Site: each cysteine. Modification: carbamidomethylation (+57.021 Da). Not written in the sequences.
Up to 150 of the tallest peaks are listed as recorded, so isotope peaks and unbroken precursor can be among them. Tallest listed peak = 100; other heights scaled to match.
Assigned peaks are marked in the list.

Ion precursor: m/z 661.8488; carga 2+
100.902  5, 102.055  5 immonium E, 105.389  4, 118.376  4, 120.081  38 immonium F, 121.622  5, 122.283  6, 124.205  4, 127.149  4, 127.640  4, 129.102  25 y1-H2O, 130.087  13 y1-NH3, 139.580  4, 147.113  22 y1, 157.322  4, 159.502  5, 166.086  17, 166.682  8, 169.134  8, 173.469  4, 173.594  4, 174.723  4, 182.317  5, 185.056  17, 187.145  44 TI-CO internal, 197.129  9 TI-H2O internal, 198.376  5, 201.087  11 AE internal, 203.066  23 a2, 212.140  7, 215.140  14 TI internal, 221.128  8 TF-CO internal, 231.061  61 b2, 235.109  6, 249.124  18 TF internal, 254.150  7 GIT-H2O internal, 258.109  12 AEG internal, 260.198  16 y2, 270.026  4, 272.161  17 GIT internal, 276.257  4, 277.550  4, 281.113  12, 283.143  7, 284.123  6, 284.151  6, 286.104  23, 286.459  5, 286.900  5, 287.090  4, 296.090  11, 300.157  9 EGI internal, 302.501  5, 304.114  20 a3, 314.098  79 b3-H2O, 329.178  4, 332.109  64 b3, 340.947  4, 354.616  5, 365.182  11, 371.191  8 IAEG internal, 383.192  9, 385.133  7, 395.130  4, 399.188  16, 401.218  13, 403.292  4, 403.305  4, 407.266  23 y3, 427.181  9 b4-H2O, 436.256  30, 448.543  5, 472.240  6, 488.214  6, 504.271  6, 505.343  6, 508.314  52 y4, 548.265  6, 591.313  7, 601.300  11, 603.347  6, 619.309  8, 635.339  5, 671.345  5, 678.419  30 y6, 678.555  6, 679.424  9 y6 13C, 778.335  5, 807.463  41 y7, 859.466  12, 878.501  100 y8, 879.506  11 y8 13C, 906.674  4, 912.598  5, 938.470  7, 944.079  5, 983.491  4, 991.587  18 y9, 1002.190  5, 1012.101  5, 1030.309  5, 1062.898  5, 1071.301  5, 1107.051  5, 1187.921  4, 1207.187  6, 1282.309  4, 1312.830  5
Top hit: DDTIAEGITFIK - secure, 99%
Chemical formula: C59H95N13O21
Precursor mass error: +4.9 ppm
Protein match: Thioredoxin domain-containing protein 5 (TXNDC5, Q8NBS9)
Position in protein: 333-344
Stretches of unproven order: G7-I8

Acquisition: The sample derives from Homo sapiens. The fragments were produced by HCD.